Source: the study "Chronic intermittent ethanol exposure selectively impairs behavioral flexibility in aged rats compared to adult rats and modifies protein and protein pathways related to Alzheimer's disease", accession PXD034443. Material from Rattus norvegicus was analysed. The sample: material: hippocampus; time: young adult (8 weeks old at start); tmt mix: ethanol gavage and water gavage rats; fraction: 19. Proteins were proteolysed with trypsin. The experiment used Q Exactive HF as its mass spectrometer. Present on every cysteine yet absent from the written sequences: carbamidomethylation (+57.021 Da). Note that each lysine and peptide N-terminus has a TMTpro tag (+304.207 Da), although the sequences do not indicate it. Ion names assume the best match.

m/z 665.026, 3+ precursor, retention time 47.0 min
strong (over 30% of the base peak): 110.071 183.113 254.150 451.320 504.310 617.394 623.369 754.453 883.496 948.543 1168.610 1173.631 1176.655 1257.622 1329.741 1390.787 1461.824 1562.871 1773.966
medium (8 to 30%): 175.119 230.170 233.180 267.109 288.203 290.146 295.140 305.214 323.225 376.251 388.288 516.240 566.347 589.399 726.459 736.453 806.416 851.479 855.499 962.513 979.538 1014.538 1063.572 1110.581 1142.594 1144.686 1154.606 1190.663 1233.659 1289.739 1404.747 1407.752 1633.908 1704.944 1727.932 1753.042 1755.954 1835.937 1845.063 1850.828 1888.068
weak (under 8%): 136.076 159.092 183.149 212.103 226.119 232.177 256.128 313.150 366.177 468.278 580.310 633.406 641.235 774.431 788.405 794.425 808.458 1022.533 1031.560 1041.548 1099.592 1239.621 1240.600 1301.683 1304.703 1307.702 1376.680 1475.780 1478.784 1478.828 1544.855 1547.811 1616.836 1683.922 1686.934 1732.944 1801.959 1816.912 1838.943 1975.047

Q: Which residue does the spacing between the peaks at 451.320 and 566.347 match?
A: Delta = 115.027; match: aspartate (D) (residue mass 115.027).

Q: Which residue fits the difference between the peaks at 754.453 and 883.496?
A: They sit 129.043 apart, and that matches glutamate (E) (residue mass 129.043).

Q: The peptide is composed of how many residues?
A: A total of 12 residues.

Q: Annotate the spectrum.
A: 451.320 = y(1) +K | 566.347 = y(2) +D | 623.369 = y(3) +G | 736.453 = y(4) +L | 851.479 = y(5) +D | 979.538 = y(6) +Q | 1110.581 = y(7) +M | 1239.621 = y(8) +E | 1376.680 = y(9) +H | 376.251 = b(1) +A | 504.310 = b(2) +Q | 617.394 = b(3) +I | 754.453 = b(4) +H | 883.496 = b(5) +E | 1014.538 = b(6) +M | 1142.594 = b(7) +Q | 1257.622 = b(8) +D | 962.513 = y(6)-NH3 | 1240.600 = b(8)-NH3 | 589.399 = a(3) | 726.459 = a(4) | 855.499 = a(5) | 110.071 = immonium H | 305.214 = tag ion

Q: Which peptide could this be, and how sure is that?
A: AQIHEMQDLGDK
How sure: 0.99

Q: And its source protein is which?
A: Lon protease homolog, mitochondrial (Lonp1, Q924S5), residues 180 to 191.

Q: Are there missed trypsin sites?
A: No site was missed.

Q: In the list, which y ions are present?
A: y1, y2, y3, y4, y5, y6, y7, y8 and y9.

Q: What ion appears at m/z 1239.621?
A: The signal at m/z 1239.621 corresponds to y(8), namely the last 8 residues (EMQDLGDK), charge 1+.